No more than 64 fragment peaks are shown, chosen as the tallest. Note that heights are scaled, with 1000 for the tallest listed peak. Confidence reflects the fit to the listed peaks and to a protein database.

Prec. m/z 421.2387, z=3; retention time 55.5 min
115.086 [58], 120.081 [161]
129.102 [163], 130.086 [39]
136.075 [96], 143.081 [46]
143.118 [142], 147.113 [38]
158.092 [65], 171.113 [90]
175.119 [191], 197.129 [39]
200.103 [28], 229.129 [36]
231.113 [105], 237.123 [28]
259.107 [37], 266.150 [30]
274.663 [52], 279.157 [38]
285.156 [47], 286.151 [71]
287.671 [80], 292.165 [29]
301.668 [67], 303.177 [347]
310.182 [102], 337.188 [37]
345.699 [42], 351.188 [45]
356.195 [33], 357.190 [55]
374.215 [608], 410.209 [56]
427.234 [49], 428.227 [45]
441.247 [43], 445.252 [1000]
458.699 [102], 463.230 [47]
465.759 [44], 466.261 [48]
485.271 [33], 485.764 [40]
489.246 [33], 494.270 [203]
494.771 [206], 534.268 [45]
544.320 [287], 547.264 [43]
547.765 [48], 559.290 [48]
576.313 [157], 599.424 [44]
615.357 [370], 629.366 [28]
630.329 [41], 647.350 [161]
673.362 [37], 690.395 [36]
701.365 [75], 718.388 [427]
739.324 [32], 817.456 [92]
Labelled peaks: 175.119 y1 +R; 303.177 y3 +GA; 374.215 y4 +A; 445.252 y5 +A; 544.320 y6 +V; 615.357 y7 +A; 292.165 b2 +YK; 463.230 b4 +GN; 576.313 b5 +L; 647.350 b6 +A; 718.388 b7 +A; 817.456 b8 +V; 158.092 y1-NH3; 229.129 y2-NH3; 286.151 y3-NH3; 357.190 y4-NH3; 428.227 y5-NH3; 559.290 b5-NH3; 630.329 b6-NH3; 701.365 b7-NH3; 351.188 b7-NH3++; 690.395 a7; 115.086 internal AA-CO; 143.081 internal AA; 143.118 internal AV-CO; 171.113 internal AV; 200.103 internal AAG; 285.156 internal GNL; 356.195 internal GNLA; 136.075 imm(Y)
Candidate: YKGNLAAVAAGAR
Posterior probability: 0.98
Modifications: none
Calculated monoisotopic mass: 1260.6939 Da
Precursor error: +0.3 ppm
Bond coverage: 9 of 12
Protein's organism: [Clostridium] asparagiforme

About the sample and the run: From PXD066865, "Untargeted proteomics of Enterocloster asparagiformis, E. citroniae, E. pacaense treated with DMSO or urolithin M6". The sample: material: cell lysate; treatment: vehicle (DMSO); time: 4 h. The digest was prepared with trypsin. The spectra were recorded on Orbitrap Fusion.